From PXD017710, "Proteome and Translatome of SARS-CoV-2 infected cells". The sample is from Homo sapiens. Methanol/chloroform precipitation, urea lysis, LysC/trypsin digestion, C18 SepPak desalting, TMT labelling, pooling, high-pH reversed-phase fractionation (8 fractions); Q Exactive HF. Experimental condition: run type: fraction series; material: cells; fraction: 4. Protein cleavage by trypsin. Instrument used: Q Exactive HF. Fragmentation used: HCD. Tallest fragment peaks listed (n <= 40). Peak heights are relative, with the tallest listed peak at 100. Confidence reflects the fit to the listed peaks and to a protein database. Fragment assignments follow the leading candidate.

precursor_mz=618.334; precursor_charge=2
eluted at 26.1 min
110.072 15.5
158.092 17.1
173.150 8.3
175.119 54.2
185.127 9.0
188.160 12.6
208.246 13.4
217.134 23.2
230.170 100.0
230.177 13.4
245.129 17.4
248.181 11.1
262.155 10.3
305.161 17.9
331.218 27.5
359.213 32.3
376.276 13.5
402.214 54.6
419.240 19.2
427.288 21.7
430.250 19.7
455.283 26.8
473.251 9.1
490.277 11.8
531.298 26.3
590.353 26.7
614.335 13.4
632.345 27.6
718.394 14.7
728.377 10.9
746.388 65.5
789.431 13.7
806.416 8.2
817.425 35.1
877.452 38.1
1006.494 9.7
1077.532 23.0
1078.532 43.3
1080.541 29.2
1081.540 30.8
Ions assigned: 158.09 is y1-17; 175.12 is y1; 217.13 is int(PF-28); 230.17 is tag ion; 245.13 is int(PF); 305.16 is y2-17; 331.22 is a1; 359.21 is b1; 402.21 is y3-17; 419.24 is y3; 430.25 is b2; 473.25 is y4-17; 490.28 is y4; 531.30 is b3; 614.34 is b4-18; 632.35 is b4; 718.39 is a5; 728.38 is b5-18; 746.39 is b5; 789.43 is a6; 806.42 is y7; 817.43 is b6; 877.45 is y8
Suggested sequence: (tmt)-EATTNAPFR
ID confidence: firm
Molecular formula: C51[13C]4H87N14[15N]O17 | Matched intensity: 67% | Measured neutral mass: 1234.653 Da